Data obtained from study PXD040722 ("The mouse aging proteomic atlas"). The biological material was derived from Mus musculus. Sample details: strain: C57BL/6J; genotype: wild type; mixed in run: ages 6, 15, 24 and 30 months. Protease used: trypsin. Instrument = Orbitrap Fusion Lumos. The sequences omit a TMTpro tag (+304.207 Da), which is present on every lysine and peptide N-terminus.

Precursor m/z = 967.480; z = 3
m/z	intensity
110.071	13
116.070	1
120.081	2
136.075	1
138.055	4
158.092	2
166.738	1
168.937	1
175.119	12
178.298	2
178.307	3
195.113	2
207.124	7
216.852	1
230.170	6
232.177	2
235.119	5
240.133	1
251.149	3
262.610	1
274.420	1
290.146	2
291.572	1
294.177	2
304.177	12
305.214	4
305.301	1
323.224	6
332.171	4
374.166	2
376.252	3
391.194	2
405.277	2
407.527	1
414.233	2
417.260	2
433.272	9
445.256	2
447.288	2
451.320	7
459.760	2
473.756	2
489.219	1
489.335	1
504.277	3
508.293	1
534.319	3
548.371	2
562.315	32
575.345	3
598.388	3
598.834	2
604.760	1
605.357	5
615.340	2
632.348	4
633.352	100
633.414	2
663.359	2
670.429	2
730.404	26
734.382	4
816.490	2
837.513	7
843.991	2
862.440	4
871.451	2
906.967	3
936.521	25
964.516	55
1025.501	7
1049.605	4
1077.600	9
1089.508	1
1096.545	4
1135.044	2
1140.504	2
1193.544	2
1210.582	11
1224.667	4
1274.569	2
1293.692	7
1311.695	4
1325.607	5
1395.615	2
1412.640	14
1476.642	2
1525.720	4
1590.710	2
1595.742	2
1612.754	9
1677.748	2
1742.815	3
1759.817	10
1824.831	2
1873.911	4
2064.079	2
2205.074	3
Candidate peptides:
- QEAPPHIFSISDNAYQFM(+15.99)LTDR (0.99)
PTMs: oxidation on M18
Molecular formula: C123[13C]7H195N31[15N]2O40S
Calculated mass: 2899.4135 Da
Share of listed intensity explained: 76%
Bond coverage: 14 of 21
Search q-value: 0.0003
Explained peaks: 110.071 = imm. H; 120.081 = imm. F; 136.075 = imm. Y; 158.092 = y1-NH3; 175.119 = y1; 195.113 = internal-PP; 207.124 = internal-PH-CO; 235.119 = internal-PH; 251.149 = internal-HI; 290.146 = y2; 305.214 = cleaved tag; 332.171 = internal-PPH; 374.166 = y3-NH3; 391.194 = y3; 405.277 = a1; 433.272 = b1; 445.256 = internal-PPHI; 473.756 = b6-H2O++; 504.277 = y4; 534.319 = a2; 562.315 = b2; 605.357 = a3; 615.340 = b3-H2O; 633.352 = b3; 730.404 = b4; 734.382 = y6-CH4SO; 862.440 = b13-NH3++; 936.521 = a6; 964.516 = b6; 1025.501 = y8-CH4SO; 1049.605 = a7; 1077.600 = b7; 1089.508 = y8; 1096.545 = y9-CH4SO; 1210.582 = y10-CH4SO; 1224.667 = b8; 1293.692 = b9-H2O; 1311.695 = b9; 1325.607 = y11-CH4SO; 1412.640 = y12-CH4SO; 1476.642 = y12; 1525.720 = y13-CH4SO; 1612.754 = y14-CH4SO; 1759.817 = y15-CH4SO